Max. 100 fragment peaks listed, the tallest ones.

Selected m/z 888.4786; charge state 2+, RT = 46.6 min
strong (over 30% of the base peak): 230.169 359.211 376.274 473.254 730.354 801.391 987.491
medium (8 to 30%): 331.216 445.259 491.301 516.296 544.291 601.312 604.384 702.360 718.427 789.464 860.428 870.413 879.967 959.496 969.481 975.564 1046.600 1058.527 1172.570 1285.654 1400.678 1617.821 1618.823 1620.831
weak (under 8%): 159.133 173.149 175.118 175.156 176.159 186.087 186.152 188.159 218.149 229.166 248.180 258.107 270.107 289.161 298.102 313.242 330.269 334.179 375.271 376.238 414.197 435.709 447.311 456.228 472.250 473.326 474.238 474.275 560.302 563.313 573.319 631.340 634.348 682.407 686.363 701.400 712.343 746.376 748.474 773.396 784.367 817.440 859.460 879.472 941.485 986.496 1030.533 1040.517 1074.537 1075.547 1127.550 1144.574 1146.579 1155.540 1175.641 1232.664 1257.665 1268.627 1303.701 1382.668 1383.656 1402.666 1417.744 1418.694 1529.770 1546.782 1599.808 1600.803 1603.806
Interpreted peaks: {"376.274": "y(1)", "491.301": "y(2)", "604.384": "y(3)", "718.427": "y(4)", "789.464": "y(5)", "975.564": "y(7)", "1046.600": "y(8)", "1175.641": "y(9)", "1232.664": "y(10)", "1303.701": "y(11)", "1417.744": "y(12)", "359.211": "b(1)", "473.254": "b(2)", "544.291": "b(3)", "601.312": "b(4)", "730.354": "b(5)", "801.391": "b(6)", "987.491": "b(8)", "1058.527": "b(9)", "1172.570": "b(10)", "1285.654": "b(11)", "1400.678": "b(12)", "474.275": "y(2)-NH3", "701.400": "y(4)-NH3", "456.228": "b(2)-NH3", "712.343": "b(5)-H2O", "784.367": "b(6)-NH3", "870.413": "b(7)-H2O", "969.481": "b(8)-H2O", "1040.517": "b(9)-H2O", "1155.540": "b(10)-NH3", "1268.627": "b(11)-NH3", "1382.668": "b(12)-H2O", "1383.656": "b(12)-NH3", "331.216": "a(1)", "445.259": "a(2)", "516.296": "a(3)", "573.319": "a(4)", "702.360": "a(5)", "773.396": "a(6)", "959.496": "a(8)", "1030.533": "a(9)", "1144.574": "a(10)", "1257.665": "a(11)", "879.472": "p-H2O 2+", "879.967": "p-NH3 2+", "186.087": "internal-NA", "258.107": "internal-AGE", "414.197": "internal-ANLD", "230.169": "cleaved tag"}
ID: (tmt)-ENAGEASVANLDK(tmt) [0.99]
Modifications: a TMT 6/10/11-plex tag on the N-terminus and a TMT 6/10/11-plex tag on K13
Molecular formula: C69[13C]8H128N18[15N]2O27
Monoisotopic mass: 1774.9467 Da
Intensity explained: 80%
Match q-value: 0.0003
From protein: Succinate dehydrogenase [ubiquinone] flavoprotein subunit, mitochondrial (SdhA, Q94523)
Protein positions: 484-496
Residues whose order the peaks leave open: S7-V8

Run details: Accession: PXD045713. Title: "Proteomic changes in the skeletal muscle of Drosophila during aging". In terms of species, the sample is from Drosophila melanogaster. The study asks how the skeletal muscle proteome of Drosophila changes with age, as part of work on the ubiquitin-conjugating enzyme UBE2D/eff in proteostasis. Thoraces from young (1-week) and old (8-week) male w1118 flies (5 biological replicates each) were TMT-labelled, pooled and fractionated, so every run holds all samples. Sample conditions: run type: fraction series; strain: w1118; material: thorax (skeletal muscle), male; mixed conditions: age 1 week and 8 weeks; fraction: 4. Digestion protease: trypsin. Spectra were acquired by HCD fragmentation; the instrument was Orbitrap Fusion.